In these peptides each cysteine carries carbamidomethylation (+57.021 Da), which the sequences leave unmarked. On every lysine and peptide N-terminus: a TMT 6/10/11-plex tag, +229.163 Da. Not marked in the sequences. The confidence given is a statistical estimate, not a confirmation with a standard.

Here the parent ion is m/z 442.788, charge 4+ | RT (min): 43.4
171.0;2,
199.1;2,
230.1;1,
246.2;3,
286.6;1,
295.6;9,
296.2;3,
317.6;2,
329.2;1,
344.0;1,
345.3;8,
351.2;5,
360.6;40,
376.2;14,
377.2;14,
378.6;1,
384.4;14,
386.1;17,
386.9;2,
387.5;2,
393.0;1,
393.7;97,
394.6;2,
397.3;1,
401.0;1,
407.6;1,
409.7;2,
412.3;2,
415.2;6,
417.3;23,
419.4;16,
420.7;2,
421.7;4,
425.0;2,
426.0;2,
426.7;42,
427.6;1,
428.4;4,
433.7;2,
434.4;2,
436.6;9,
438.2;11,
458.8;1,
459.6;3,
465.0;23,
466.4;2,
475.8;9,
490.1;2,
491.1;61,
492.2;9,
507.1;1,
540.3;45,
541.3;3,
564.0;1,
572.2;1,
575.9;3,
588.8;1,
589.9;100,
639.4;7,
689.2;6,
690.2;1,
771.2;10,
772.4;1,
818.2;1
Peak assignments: 376.2 is y1 | 491.1 is y2 | 246.2 is y2^2 | 295.6 is y3^2 | 689.2 is y4 | 345.3 is y4^2 | 409.7 is y5^2 | 466.4 is y6^2 | 419.4 is b3^2 | 475.8 is b4^2 | 540.3 is b5^2 | 360.6 is b5^3 | 393.7 is b6^3 | 639.4 is b7^2 | 426.7 is b7^3 | 465.0 is b8^3 | 589.9 is b6^2 or y3 | 438.2 is precursor-18^4 | 492.2 is y2+i | 690.2 is y4+i
Candidates, best first:
#1 KIHLEVVDK, almost certain, 99%
Chemical formula: C73[13C]12H145N16[15N]3O20
Bonds covered: 6 of 8
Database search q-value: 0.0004
From protein: Sodium channel regulatory subunit beta-1 (Scn1b, P97952)
Observed mass: 1767.123 Da
Residues the ladder does not order: K1-H3

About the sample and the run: Material from Mus musculus was analysed. Enzyme: trypsin. Note that fragmentation was by CID. Fragment tolerance: 0.5 m/z.